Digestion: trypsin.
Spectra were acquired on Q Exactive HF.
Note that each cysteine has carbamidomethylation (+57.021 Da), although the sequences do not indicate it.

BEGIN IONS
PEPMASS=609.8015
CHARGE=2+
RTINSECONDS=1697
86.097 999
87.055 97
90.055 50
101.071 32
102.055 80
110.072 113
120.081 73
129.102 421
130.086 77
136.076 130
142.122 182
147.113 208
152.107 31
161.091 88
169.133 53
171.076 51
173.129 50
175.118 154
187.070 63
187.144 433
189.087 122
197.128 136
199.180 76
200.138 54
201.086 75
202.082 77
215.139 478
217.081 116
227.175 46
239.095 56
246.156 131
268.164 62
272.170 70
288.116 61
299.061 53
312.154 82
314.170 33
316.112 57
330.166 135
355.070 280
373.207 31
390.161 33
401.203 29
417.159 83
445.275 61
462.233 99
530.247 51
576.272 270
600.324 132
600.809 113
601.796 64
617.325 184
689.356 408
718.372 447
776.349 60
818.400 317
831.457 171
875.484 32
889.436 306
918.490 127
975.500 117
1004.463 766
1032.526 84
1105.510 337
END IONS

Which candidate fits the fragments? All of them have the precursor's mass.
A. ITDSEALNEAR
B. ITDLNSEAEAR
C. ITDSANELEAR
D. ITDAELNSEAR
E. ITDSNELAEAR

Final answer: D, ITDAELNSEAR. Totals of matched b and y ions: 7 for A, 8 for B, 8 for C, 13 for D and 7 for E.

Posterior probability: 0.99
Fragment annotation:
immonium L/I: 86.097
immonium N: 87.055
immonium E: 102.055
y1: 175.118
DA internal: 187.070
a2: 187.144
TD-CO internal: 189.087
b2-H2O: 197.128
AE internal: 201.086
NS internal: 202.082
b2: 215.139
TD internal: 217.081
y2: 246.156
TDA internal: 288.116
b3-H2O: 312.154
AEL internal: 314.170
DAE internal: 316.112
b3: 330.166
a4: 373.207
b4: 401.203
TDAE internal: 417.159
y4: 462.233
b5: 530.247
y5: 576.272
y6: 689.356
y7: 818.400
y8: 889.436
y9: 1004.463
y10: 1105.510